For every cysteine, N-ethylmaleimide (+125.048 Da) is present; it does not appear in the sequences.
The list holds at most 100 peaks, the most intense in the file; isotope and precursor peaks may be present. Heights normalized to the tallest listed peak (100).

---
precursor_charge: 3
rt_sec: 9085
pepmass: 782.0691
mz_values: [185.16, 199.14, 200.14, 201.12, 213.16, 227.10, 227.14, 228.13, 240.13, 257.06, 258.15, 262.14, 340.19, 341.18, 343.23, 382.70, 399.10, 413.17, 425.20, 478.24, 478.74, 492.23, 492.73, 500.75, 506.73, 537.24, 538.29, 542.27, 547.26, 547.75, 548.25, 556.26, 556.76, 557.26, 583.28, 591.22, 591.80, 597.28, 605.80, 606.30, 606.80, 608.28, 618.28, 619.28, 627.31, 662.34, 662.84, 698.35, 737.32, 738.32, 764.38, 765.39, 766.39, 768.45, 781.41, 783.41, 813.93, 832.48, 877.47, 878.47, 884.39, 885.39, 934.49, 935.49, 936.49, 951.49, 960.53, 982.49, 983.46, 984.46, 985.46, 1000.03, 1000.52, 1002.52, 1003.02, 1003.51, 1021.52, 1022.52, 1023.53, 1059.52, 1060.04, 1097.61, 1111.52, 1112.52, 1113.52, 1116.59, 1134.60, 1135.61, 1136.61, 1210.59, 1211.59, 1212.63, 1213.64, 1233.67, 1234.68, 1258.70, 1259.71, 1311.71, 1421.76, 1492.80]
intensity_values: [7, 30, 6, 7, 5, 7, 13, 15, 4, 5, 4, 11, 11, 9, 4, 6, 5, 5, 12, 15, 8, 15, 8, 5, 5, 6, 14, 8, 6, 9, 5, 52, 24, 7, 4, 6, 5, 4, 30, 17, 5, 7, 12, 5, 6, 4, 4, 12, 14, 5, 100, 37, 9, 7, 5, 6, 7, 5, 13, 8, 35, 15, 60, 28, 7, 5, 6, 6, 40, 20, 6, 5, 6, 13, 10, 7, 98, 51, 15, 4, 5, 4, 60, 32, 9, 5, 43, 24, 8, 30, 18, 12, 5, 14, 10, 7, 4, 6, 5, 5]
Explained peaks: y6+ at 764.38 | y9+ at 1021.52 | y8+ at 934.49 | b10+ at 1111.52 | b10++ at 556.26 | y9+ 13C at 1022.52 | y10+ at 1134.60 | b9+ at 983.46 | y6+ 13C at 765.39 | b8+ at 884.39 | b10+ 13C at 1112.52 | b11++ at 605.80 | b11+ at 1210.59 | y8+ 13C at 935.49 | b10++ 13C at 556.76 | y10+ 13C at 1135.61 | b9+ 13C at 984.46 | b11+ 13C at 1211.59 | b11++ 13C at 606.30 | b9++ at 492.23 | int NL at 228.13 | b8+ 13C at 885.39 | y9+ 13C2 at 1023.53 | b7+ at 737.32 | y11+ at 1233.67 | y4+ at 538.29 | y7+ at 877.47 | int PELYD at 618.28 | y3+ at 425.20 | int LPE at 340.19 | y2+ at 262.14 | y11+ 13C at 1234.68 | b10+ 13C2 at 1113.52 | b10-NH3++ at 547.75 | y6+ 13C2 at 766.39 | b9++ 13C at 492.73 | y10+ 13C2 at 1136.61 | y7+ 13C at 878.47 | y8+ 13C2 at 936.49 | int LS at 201.12 | int PE at 227.10 | b10++ 13C2 at 557.26 | int VL-CO at 185.16 | b6+ at 608.28 | int NL-CO at 200.14 | b10-H2O++ at 547.26 | y6++ at 382.70 | b9+ 13C2 at 985.46 | b5+ at 537.24 | int PELYD 13C at 619.28 | b11++ 13C2 at 606.80 | b7+ 13C at 738.32 | b10-NH3++ 13C at 548.25 | int VL at 213.16 | y10-H2O+ at 1116.59 | b18-H2O++ at 951.49 | int LSG-H2O at 240.13 | b11-NH3++ at 597.28 | b12++ at 662.34 | b12++ 13C at 662.84 | int LSG at 258.15
Best match: GDNLHAEFVQVLSGLPELYDK [99%]
Elemental formula: C106H162N26O34
Mass error: +4.6 ppm
Explained intensity: 80%
From protein: CDK5RAP3 protein homolog (CG30291, Q95SK3)
Organism: Drosophila melanogaster
Neutral mass: 2343.185 Da
Order not shown by the fragments: G1-H5, P16-E17, D20-K21

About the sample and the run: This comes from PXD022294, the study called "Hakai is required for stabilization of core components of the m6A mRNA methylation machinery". Taxon: Drosophila melanogaster. Experimental condition: strain: S2R+; material: cells; silac mix: Hakai knockdown (heavy) vs lacZ control knockdown (light), forward. Protease: trypsin. Mass spectrometer Q Exactive Plus, fragmentation HCD.